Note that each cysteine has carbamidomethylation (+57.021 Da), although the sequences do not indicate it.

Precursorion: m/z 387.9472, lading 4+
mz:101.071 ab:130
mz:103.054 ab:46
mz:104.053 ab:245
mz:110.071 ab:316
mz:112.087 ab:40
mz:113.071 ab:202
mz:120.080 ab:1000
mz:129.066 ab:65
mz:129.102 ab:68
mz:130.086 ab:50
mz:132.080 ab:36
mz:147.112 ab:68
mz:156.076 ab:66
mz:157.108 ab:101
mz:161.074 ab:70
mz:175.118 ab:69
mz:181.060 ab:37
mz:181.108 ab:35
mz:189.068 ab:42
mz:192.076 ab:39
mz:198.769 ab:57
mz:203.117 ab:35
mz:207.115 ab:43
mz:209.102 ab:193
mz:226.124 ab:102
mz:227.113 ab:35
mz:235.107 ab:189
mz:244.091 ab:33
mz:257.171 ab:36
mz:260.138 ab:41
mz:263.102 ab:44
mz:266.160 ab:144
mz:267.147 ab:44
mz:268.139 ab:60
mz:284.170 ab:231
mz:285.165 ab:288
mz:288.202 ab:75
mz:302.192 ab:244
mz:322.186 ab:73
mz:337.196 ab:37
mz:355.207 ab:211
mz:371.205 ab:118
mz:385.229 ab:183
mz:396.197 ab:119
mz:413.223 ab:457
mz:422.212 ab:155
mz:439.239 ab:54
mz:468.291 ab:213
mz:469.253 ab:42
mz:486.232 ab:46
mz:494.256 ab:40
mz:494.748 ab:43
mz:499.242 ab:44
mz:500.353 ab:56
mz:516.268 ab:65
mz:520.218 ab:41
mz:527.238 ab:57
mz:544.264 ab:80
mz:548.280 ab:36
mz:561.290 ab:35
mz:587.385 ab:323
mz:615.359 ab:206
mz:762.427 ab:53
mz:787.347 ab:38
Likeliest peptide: RQQMQDFFLAHK, confident
Mods: none | Mass error: -4.5 ppm | Share of listed intensity explained: 72% | Cleavages seen: 9 of 11 | Organism: Homo sapiens | Precursor neutral mass: 1547.760 Da
Labelled peaks:
| m/z | ion |
|---|---|
| 147.11 | y_1 |
| 284.17 | y_2 |
| 355.21 | y_3 |
| 468.29 | y_4 |
| 615.36 | y_5 |
| 762.43 | y_6 |
| 422.21 | y_10³⁺ |
| 285.17 | b_2 |
| 413.22 | b_3 |
| 207.12 | b_3²⁺ |
| 544.26 | b_4 |
| 787.35 | b_6 |
| 129.10 | y_1-H2O |
| 130.09 | y_1-NH3 |
| 266.16 | y_2-H2O |
| 267.15 | y_2-NH3 |
| 337.20 | y_3-H2O |
| 494.26 | y_8-H2O²⁺ |
| 494.75 | y_8-NH3²⁺ |
| 268.14 | b_2-NH3 |
| 396.20 | b_3-NH3 |
| 527.24 | b_4-NH3 |
| 257.17 | a_2 |
| 385.23 | a_3 |
| 516.27 | a_4 |
| 181.11 | internal AH-CO |
| 209.10 | internal AH |
| 235.11 | internal DF-CO |
| 244.09 | internal QD |
| 263.10 | internal DF |
| 322.19 | internal LAH |
| 469.25 | internal FLAH |
| 101.07 | imm. Q |
| 104.05 | imm. M |
| 110.07 | imm. H |
| 112.09 | imm. R-NH3 |
| 120.08 | imm. F |

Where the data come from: Source organism: Homo sapiens. Experimental condition: strain: HEK293; material: cells; extract: total proteome; method: SILAC labelling; fraction: 13. Protease: trypsin. Fragmentation type: HCD.